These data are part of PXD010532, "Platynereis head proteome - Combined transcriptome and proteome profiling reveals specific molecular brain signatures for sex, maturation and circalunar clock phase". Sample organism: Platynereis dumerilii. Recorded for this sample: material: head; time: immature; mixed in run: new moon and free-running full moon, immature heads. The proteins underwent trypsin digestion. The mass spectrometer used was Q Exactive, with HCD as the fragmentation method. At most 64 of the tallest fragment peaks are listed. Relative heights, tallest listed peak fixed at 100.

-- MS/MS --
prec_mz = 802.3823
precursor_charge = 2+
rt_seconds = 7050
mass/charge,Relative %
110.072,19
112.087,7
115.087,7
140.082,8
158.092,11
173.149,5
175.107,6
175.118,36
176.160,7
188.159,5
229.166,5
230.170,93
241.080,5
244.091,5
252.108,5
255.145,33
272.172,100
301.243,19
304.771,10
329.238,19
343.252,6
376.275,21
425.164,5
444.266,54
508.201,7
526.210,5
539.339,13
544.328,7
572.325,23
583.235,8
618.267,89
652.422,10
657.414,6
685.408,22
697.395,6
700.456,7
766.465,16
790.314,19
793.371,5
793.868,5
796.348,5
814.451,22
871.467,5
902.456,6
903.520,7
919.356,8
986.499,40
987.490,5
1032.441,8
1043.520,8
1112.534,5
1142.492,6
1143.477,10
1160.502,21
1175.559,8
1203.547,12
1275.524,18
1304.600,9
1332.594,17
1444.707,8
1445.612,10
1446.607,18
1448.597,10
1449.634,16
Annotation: 272.172 is y2; 230.170 is cleaved tag; 618.267 is y5; 444.266 is b2; 986.499 is b7; 175.118 is y1; 255.145 is y2-NH3; 572.325 is b3; 685.408 is b4; 814.451 is b5; 1160.502 is y10; 329.238 is b1; 301.243 is a1; 790.314 is y7; 1275.524 is y11; 1332.594 is b10; 1203.547 is b9; 158.092 is y1-NH3; 1143.477 is y10-NH3; 1304.600 is a10; 1175.559 is a9; 919.356 is y8; 1043.520 is b8; 1032.441 is y9; 112.087 is immonium R-NH3; 544.328 is a3; 657.414 is a4; 1142.492 is y10-H2O; 871.467 is b6; 793.868 is p-NH3²⁺; 244.091 is int. DQ; 793.371 is p-H2O²⁺
Possible peptides:
1. [+229.1629]-VDQLEGN[+0.9840]GC[+57.0215]EPR: 0.99
Modifications: a TMT 6/10/11-plex tag on the N-terminus, deamidation on N7 and carbamidomethylation on C9; Molecular formula: C62[13C]4H107N18[15N]O25S; Theoretical neutral mass: 1602.7511 Da; Precursor mass error: -0.6 ppm; Intensity explained: 73%; Backbone bonds with an ion: 11 of 11; Measured neutral mass: 1602.750 Da